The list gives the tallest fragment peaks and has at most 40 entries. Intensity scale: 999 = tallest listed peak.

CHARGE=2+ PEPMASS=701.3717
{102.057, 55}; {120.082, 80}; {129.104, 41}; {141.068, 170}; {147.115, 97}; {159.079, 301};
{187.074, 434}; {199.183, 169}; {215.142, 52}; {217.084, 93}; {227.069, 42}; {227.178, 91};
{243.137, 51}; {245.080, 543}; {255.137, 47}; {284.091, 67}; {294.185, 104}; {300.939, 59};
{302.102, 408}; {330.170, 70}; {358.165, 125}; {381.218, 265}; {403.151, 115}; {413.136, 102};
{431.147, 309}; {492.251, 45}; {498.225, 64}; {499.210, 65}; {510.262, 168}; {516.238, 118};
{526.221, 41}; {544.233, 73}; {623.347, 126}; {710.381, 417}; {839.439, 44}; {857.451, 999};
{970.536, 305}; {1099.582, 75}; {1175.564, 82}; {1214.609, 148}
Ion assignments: 1175.564 y10 | 227.178 b2 | 199.183 a2 | 120.082 immonium F
Best hit: ILTDFQTHGWLA - possible, 60%

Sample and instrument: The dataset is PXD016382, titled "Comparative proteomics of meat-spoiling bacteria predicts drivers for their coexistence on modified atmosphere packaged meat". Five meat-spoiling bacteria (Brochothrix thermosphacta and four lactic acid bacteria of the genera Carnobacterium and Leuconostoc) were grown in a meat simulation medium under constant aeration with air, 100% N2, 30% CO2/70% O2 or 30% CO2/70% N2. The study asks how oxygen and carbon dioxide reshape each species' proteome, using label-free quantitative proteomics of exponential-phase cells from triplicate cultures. Sample details: material: bacterial cells; medium: meat simulation medium; time: exponential growth phase. Protease used: trypsin. Acquisition: HCD on Q Exactive HF-X.